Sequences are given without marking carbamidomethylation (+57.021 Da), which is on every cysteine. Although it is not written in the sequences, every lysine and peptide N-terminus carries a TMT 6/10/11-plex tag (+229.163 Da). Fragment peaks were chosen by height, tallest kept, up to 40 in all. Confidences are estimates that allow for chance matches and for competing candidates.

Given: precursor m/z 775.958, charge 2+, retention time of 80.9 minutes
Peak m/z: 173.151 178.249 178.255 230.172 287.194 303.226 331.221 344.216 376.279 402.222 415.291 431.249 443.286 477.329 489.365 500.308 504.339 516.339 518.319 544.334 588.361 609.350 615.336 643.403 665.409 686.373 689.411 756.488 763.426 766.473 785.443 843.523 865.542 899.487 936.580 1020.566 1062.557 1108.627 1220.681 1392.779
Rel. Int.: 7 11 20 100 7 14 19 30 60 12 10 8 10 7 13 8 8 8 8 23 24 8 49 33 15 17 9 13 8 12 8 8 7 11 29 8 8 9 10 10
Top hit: NVGDAVNYIK
Confidence: 99%
Modifications: only the fixed ones
Formula: C64[13C]8H117N15[15N]2O20
Theoretical neutral mass: 1549.8870 Da
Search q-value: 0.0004
Observed mass: 1549.901 Da
Order not shown by the fragments: none
Peak labels:
376.28 → y1
489.37 → y2
766.47 → y4
865.54 → y5
936.58 → y6
1108.63 → y8
344.22 → b1
443.29 → b2
500.31 → b3
615.34 → b4
686.37 → b5
785.44 → b6
899.49 → b7
1062.56 → b8
415.29 → a2
230.17 → whole tag

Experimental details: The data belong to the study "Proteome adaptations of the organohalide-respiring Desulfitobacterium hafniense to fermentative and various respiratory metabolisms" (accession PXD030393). Sample species: Desulfitobacterium hafniense DCB-2. Sample details: strain: DCB-2; material: cells; extract: OFF-Gel peptide fraction; fraction: 06. Protease for the digest: trypsin. The instrument was Orbitrap Fusion Lumos, and the fragmentation method was HCD.